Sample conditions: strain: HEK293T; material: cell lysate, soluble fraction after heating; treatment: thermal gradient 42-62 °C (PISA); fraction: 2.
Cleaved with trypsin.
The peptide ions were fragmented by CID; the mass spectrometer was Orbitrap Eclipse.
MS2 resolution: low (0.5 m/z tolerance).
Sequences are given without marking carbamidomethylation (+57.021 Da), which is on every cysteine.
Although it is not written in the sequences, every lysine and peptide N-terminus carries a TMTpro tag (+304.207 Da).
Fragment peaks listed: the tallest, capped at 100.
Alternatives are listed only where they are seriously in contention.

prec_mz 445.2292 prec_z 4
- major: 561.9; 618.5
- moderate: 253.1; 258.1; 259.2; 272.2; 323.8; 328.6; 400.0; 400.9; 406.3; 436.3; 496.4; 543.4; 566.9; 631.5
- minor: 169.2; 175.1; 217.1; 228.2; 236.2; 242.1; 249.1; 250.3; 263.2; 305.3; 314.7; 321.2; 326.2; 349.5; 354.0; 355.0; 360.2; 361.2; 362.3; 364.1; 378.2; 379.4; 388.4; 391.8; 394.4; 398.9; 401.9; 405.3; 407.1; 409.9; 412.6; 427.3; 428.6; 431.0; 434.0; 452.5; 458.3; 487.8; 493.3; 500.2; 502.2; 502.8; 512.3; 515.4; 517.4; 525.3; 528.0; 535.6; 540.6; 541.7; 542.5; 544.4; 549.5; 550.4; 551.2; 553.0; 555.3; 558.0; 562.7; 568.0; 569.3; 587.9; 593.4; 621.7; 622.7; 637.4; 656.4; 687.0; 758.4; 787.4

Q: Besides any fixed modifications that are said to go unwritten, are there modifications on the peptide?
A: Nope.

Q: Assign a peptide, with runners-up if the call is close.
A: THLMSEEEWRR (confidence 0.99)

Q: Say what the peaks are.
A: {"175.1": "y1", "259.2": "y5+++ or y3++", "272.2": "b2++", "323.8": "y4++", "328.6": "b3++", "388.4": "y5++", "406.3": "b1", "496.4": "y7++", "502.2": "b6++", "525.3": "b2-H2O", "543.4": "b2", "544.4": "b2 isotope", "561.9": "y8++", "566.9": "b7++", "618.5": "y9++", "631.5": "b8++", "656.4": "b3", "687.0": "y10++"}

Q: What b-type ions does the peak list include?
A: b1, b2, b3, b6, b7 and b8.